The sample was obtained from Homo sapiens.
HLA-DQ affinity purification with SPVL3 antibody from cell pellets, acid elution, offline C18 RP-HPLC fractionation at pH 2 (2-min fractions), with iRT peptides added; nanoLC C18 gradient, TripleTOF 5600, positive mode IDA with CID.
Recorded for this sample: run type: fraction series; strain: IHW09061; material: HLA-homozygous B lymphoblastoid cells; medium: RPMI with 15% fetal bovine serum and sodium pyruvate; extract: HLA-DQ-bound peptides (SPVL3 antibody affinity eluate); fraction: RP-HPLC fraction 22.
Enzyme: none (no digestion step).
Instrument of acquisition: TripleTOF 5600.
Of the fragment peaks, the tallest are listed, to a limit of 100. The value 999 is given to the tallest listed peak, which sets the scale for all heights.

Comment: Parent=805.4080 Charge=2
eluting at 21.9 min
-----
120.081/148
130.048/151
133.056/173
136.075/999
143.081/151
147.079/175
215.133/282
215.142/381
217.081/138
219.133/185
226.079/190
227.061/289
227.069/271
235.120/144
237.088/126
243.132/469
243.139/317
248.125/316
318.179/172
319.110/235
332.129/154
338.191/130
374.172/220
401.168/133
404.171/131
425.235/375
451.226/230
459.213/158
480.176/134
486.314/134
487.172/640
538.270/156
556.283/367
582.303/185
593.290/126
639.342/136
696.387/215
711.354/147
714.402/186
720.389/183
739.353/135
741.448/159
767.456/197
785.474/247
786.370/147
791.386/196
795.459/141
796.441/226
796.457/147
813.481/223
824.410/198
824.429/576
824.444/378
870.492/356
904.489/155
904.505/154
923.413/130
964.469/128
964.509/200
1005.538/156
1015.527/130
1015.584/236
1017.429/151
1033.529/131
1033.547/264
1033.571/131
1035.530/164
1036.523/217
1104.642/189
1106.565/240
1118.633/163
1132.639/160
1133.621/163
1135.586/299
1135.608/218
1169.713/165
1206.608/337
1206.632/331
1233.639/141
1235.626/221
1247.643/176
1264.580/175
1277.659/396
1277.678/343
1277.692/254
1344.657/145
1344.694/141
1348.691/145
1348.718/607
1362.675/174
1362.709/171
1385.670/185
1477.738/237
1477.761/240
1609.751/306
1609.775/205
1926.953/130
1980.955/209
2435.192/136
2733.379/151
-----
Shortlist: {"LEMLSLHPDVAAAEN": 0.98}
PTMs: none | Elemental formula: C69H112N18O24S | Precursor error: +12.2 ppm | Matched intensity: 22% | Organism: Homo sapiens | Neutral mass: 1608.801 Da | Stretches of unproven order: L1-E2, L4-L6, P8-D9
Peak labels: 133.06 -> y1, 404.17 -> y4, 786.37 -> y8, 923.41 -> y9, 243.13 -> b2, 374.17 -> b3, 824.43 -> b7, 1036.52 -> b9, 1135.59 -> b10, 1206.61 -> b11, 1277.66 -> b12, 639.34 -> b12(2+), 1348.69 -> b13, 1477.74 -> b14, 739.35 -> b14(2+), 556.28 -> b5-H2O, 215.14 -> a2, 796.44 -> a7, 1609.78 -> parent